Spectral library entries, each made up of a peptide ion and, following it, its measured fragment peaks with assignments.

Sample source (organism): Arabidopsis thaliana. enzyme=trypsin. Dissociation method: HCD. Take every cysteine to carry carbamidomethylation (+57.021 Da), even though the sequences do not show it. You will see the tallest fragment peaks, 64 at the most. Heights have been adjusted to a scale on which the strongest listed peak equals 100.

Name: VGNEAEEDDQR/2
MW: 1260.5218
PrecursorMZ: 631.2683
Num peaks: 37
116.38 1
129.10 6 a2
130.09 2
138.68 2
154.08 2
157.10 5 b2
172.07 2 int. GN
175.12 4 y1
178.21 11
178.23 100
181.90 2
216.10 3 int. NE-CO
226.08 2 int. NE-H2O
244.09 6 int. NE
244.87 2
271.14 7 b3
284.09 3
286.15 4 y2-NH3
301.11 5 int. GNE
303.18 30 y2
308.76 2
355.12 5
356.12 3
418.20 5 y3
426.21 3
432.01 2
479.38 2
514.75 2
533.23 8 y4
662.28 14 y5
773.31 6 y6-H2O
791.32 22 y6
862.35 32 y7
973.39 5
991.39 7 y8
1145.43 6 y10-NH3
1162.46 13 y10
Match confidence: very high

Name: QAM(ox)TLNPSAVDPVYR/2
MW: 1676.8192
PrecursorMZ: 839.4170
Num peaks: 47
140.73 2
147.08 2
147.11 4
164.69 2
175.12 8 y1
178.21 17
178.23 100
182.09 5 b2-H2O
199.18 5
200.10 5 b2
231.08 3
232.11 5
260.11 9
283.14 4 b3-CH4SO
320.13 4 int. AM(ox)T
330.11 19 b3-NH3
332.19 4
338.14 3
338.18 4 y2
347.14 6 b3
386.14 3
407.20 5
413.15 14
430.17 5 b4-H2O
447.22 7
448.21 4
517.27 7 y4-NH3
534.21 4
534.30 95 y4
576.29 4
593.31 7
649.33 9 y5
748.39 4 y6
798.41 5
811.37 4
819.43 5 y7
906.47 9 y8
907.45 6
919.38 4
1003.52 78 y9
1045.53 4
1117.56 32 y10
1128.54 5
1129.53 5
1142.56 10
1230.64 10 y11
1331.69 10 y12
Match confidence: very high